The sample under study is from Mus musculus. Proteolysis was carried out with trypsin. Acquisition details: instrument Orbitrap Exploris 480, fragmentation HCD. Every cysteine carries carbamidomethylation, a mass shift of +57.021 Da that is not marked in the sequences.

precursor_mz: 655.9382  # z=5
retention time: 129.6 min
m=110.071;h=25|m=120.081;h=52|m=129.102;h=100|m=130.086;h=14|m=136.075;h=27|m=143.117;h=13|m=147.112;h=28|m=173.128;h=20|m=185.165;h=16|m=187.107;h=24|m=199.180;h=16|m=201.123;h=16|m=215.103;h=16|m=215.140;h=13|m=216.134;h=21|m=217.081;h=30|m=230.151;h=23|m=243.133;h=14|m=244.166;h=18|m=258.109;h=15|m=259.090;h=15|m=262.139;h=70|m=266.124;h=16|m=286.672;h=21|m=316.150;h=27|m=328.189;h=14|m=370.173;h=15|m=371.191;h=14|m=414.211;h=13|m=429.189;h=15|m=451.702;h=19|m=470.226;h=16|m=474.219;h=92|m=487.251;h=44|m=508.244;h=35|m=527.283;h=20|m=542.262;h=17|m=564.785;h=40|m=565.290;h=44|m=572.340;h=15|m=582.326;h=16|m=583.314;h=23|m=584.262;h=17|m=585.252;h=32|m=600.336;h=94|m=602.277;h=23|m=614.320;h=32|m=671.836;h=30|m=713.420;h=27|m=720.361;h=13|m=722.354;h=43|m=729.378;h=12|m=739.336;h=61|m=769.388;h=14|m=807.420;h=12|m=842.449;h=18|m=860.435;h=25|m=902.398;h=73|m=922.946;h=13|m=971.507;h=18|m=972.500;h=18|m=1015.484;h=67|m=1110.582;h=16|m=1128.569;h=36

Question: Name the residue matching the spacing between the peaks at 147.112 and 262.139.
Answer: With a residue mass of 115.027, aspartate (D) matches the gap of 115.027.

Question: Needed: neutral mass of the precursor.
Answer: 3274.655 Da = 5 × (m/z − 1.00728).

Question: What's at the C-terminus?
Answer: K = lysine.

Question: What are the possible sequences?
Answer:
- TKEQILEEFSKVTEGLTDVILYHQPDDK [99%]

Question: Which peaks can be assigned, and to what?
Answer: 110.071 (imm. H); 120.081 (imm. F); 129.102 (y1-H2O); 130.086 (y1-NH3); 136.075 (imm. Y); 147.112 (y1); 173.128 (int(VT-CO)); 187.107 (int(DV-CO)); 201.123 (int(VT)); 215.103 (int(DV)); 215.140 (int(LT)); 216.134 (int(SK)); 217.081 (int(TD)); 230.151 (b2); 243.133 (int(LE)); 258.109 (int(EQ)); 259.090 (int(EE)); 262.139 (y2); 266.124 (int(HQ)); 316.150 (int(TDV)); 328.189 (int(DVI)); 370.173 (y6²⁺); 371.191 (int(EQI)); 414.211 (int(LYH)); 429.189 (int(YHQ)); 451.702 (y7²⁺); 470.226 (b4-NH3); 474.219 (y4); 487.251 (b4); 508.244 (y8²⁺); 564.785 (y9²⁺); 565.290 (y9²⁺ 13C); 572.340 (a5); 582.326 (b5-H2O); 583.314 (b5-NH3); 584.262 (y5-H2O); 585.252 (y5-NH3); 600.336 (b5); 602.277 (y5); 614.320 (y10²⁺); 671.836 (y11²⁺); 713.420 (b6); 722.354 (y12²⁺); 739.336 (y6); 807.420 (y14²⁺); 842.449 (b7); 860.435 (b15²⁺); 902.398 (y7); 971.507 (b8); 1015.484 (y8); 1128.569 (y9)

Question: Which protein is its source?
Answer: Heterogeneous nuclear ribonucleoprotein Q (Syncrip, Q7TMK9), residues 255 to 282.

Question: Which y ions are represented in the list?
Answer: y1, y2, y4, y5, y6, y7, y8, y9, y10, y11, y12 and y14.